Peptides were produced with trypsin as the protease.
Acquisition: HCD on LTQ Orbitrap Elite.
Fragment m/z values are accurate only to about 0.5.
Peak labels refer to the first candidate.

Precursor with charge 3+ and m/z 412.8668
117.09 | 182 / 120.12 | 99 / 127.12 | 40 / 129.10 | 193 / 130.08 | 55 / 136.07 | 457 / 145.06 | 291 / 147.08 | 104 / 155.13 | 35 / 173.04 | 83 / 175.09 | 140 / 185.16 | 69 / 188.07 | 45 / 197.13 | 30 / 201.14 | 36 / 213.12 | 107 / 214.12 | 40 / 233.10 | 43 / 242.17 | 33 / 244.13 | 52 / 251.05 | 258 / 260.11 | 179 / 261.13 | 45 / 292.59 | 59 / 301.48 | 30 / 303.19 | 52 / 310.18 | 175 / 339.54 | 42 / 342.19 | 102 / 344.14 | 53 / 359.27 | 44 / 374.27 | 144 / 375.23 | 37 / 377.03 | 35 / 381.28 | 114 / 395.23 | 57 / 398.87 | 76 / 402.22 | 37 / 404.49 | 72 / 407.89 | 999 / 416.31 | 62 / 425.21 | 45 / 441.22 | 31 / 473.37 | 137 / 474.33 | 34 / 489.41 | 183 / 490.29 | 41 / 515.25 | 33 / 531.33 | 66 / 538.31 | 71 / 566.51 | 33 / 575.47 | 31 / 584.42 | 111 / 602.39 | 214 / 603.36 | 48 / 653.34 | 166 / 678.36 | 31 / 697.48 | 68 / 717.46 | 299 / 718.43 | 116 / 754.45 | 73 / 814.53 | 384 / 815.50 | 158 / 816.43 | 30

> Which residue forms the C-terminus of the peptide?
Arginine (R).

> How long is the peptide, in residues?
11 residues long.

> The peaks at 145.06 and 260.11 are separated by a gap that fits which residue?
A gap of 115.05 fits aspartate (D), residue mass 115.03.

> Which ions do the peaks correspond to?
175.09 y1, 303.19 y2, 374.27 y3, 473.37 y4, 602.39 y5, 717.46 y6, 814.53 y7, 407.89 y7++, 489.41 y8++, 575.47 y10++, 145.06 b2, 260.11 b3, 584.42 y5-H2O, 127.12 b2-H2O, 242.17 b3-H2O, 117.09 a2, 136.07 imm. Y, 375.23 y3 isotope, 474.33 y4 isotope, 603.36 y5 isotope, 718.43 y6 isotope, 815.50 y7 isotope

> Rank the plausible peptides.
SGDYPDEVAKR
Chance of being right: 0.99

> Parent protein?
NUDIX hydrolase (Ccel_0179, B8I4L3, Ruminiclostridium cellulolyticum), residues 36 to 46.

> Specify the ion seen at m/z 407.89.
The identity of the m/z 407.89 peak is y7++: the last 7 residues (PDEVAKR), charge 2+.

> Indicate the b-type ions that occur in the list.
b2 and b3.